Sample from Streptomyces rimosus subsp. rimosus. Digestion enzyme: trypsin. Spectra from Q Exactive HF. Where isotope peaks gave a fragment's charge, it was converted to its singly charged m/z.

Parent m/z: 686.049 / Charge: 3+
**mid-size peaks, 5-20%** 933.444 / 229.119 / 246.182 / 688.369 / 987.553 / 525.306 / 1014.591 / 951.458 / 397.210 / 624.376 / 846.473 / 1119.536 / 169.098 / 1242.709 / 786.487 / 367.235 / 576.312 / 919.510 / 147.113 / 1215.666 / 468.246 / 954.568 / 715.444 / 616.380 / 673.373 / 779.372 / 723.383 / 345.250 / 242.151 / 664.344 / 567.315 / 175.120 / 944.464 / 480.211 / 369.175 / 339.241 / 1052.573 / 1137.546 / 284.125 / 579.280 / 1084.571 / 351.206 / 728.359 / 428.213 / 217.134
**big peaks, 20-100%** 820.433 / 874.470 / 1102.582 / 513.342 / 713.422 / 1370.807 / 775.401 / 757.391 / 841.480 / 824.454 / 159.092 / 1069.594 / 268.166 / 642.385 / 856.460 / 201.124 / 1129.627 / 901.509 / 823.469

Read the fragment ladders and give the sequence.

Taking the precursor at m/z 686.049 with its charge of 3+, we get a neutral mass of 2055.125 Da.

y ladder (C-terminus first), start = water + proton (19.018):
y1 147.113: +128.095 = K
y2 246.182: +99.069 = V
y3 345.250: +99.068 = V
y5 513.342: +168.092 = a gap consistent with A + P
y6 642.385: +129.043 = E
y7 713.422: +71.037 = A
y8 841.480: +128.058 = Q
y9 954.568: +113.088 = L/I
y10 1069.594: +115.026 = D
MH+ minus the last y ion: 986.54 = residues not identified by this step

b series, N-terminal residue first, counted from a proton (1.007):
b ion 525.306: +524.299 = residues not identified by this step
b ion 688.369: +163.063 = Y
b ion 775.401: +87.032 = S
b ion 874.470: +99.069 = V
b ion 987.553: +113.083 = L/I
b ion 1102.582: +115.029 = D
b ion 1215.666: +113.084 = L/I

Combined: (524.299 Da)YSVLDLQAE(168.092 Da)VVK. These steps give only the mass of each gap. L = Leu or Ile.

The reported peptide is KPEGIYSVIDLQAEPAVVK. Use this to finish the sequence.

524.299 = KPEGI (calculated 524.296)
168.092 = PA (calculated 168.090)
The whole peptide comes to 2055.125 Da, against 2055.125 measured.

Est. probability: 99%
Marked peaks: 147.113 y1, 169.098 b3-18(2+), 201.124 ID-28 internal, 229.119 ID internal, 242.151 LQ internal, 246.182 y2, 268.166 PAV internal, 284.125 PEG internal, 345.250 y3, 367.235 PAVV internal, 397.210 PEGI internal, 428.213 DLQA internal, 513.342 y5, 525.306 b5, 624.376 y6-18, 642.385 y6, 688.369 b6, 713.422 y7, 757.391 b7-18, 775.401 b7, 823.469 y8-18, 824.454 y8-17, 841.480 y8, 846.473 a8, 856.460 b16(2+), 874.470 b8, 954.568 y9, 987.553 b9, 1052.573 y10-17, 1069.594 y10, 1084.571 b10-18, 1102.582 b10, 1215.666 b11